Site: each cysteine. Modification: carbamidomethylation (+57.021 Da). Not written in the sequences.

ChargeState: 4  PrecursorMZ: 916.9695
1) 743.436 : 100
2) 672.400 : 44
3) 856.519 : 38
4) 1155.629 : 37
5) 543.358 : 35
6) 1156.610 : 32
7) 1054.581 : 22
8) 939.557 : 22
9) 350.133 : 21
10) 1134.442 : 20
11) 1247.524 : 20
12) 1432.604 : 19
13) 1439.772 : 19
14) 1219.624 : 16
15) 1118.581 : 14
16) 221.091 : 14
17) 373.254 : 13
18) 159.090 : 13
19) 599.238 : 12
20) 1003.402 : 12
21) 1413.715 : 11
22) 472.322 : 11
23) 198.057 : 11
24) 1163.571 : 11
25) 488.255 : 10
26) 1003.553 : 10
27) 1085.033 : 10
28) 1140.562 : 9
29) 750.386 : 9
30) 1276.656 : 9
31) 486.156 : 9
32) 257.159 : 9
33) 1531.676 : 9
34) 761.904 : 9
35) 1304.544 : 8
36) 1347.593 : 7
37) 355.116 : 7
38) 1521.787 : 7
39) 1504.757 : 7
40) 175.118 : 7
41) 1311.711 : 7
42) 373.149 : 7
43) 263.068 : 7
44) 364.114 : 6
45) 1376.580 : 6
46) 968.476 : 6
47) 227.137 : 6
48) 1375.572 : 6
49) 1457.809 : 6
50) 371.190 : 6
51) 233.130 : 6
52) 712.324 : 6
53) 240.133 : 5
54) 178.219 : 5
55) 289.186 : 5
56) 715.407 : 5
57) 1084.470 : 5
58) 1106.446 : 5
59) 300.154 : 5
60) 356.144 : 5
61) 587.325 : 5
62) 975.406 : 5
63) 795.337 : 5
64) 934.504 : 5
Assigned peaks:
m/z 159.090: immonium W
m/z 175.118: y1
m/z 488.255: y5
m/z 587.325: y6
m/z 750.386: y7
m/z 934.504: y9
m/z 968.476: b9-18
m/z 1085.033: y19^2
m/z 1163.571: y11
m/z 1276.656: y12
m/z 1413.715: y13
Best match: YTLHAGELTLGLVQPEELTWHINDAIYVAGANR [highly likely, 90%]
Calculated monoisotopic mass: 3663.8685 Da
Precursor error: -5.4 ppm
Explained intensity: 12%
Backbone bonds with an ion: 9 of 32
Protein: adenosine deaminase (Fjoh_3493, A5FE69)
Species: Flavobacterium johnsoniae
Residues whose order the peaks leave open: Y1-Q14, P15-W20, N23-D24, A25-I26, A29-N32

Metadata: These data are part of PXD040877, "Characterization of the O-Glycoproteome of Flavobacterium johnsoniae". Sample: Flavobacterium johnsoniae UW101. Conditions of this sample: strain: UW101; material: soluble fraction; extract: SDS-PAGE gel bands, trypsin digest. Digestion protease: trypsin. Measurements were performed with Orbitrap Fusion Lumos as the instrument.